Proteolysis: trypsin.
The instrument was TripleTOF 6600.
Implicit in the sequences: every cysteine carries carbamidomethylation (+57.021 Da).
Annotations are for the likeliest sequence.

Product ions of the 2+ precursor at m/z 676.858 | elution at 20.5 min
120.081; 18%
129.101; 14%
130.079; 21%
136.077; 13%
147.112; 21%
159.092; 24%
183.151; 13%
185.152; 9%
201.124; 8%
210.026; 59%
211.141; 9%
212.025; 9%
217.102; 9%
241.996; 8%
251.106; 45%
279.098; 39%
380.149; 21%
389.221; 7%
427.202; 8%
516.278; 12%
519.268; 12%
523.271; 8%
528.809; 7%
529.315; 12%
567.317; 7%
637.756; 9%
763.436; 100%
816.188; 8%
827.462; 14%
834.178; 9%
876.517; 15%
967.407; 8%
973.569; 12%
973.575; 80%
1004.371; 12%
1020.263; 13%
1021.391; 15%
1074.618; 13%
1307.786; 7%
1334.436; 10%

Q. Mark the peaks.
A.
y1: 147.112
y5: 567.317
y7: 763.436
y8: 876.517
y9: 973.569
y10: 1074.618
b2: 279.098
b3: 380.149
y1-H2O: 129.101
y10-H2O 2+: 528.809
a2: 251.106
PVGYV internal: 516.278
imm. Y: 136.077

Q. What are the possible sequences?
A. DYTPLPVGYVTK
ID confidence: 0.99

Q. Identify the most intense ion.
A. That peak, m/z 763.436, is y7: the last 7 residues (PVGYVTK), charge 1+.